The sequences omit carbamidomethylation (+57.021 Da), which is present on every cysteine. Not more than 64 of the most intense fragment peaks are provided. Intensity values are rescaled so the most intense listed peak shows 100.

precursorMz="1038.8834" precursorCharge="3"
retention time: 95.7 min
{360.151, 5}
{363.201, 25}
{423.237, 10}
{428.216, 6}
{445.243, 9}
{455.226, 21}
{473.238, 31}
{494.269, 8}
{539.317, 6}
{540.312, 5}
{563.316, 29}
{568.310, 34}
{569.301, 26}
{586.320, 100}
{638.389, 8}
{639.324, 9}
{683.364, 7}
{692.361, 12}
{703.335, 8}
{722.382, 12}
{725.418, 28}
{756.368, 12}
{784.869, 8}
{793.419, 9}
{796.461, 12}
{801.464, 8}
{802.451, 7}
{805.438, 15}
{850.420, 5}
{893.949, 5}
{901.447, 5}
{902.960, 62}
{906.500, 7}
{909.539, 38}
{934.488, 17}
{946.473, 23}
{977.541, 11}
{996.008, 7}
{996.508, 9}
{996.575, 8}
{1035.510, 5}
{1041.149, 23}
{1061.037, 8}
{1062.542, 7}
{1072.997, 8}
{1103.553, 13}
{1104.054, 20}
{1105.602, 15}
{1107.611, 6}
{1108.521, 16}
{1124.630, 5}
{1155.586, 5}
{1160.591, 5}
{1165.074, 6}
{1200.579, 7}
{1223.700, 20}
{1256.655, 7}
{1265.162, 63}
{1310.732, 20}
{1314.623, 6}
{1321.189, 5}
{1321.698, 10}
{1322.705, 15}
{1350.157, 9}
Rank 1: SGNTIIPLLSQVSPPVSFSQQELDSLTTR
ID confidence: 99%
Modified residues: none; Calculated monoisotopic mass: 3113.6245 Da; Mass error: +1.3 ppm; Explained intensity: 64%; Bond coverage: 16 of 28; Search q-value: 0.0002; Observed mass: 3113.628 Da; Order taken from the database: S1-T4, P14-V16, S17-F18, S19-Q20, D24-R29
Ions assigned:
b6 586.320
y23^2 1265.162
y16^2 902.960
b9 909.539
b6-H2O 568.310
b5 473.238
y17^2 946.473
b5-H2O 455.226
b13 1310.732
b12 1223.700
y20^2 iso1 1104.054
y8 934.488
y7 805.438
y20^2 1103.553
y13^2 756.368
y6 692.361
b8 796.461
y24^2 1321.698
a5 445.243
y18^2 iso1 996.508
y11^2 639.324
b10 996.575
PLLSQV internal 638.389
b7 683.364
y23-NH3^2 1256.655
y18^2 996.008
y9 1062.542
PLLSQ internal 539.317
b11-NH3 1107.611
b4 360.151
y16-H2O^2 893.949
b11 1124.630

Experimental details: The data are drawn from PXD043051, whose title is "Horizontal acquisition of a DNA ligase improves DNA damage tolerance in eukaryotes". In terms of species, the sample is from Adineta vaga. Conditions of this sample: material: whole animal soluble protein extract. The proteins had been digested by trypsin. Instrument = timsTOF Pro.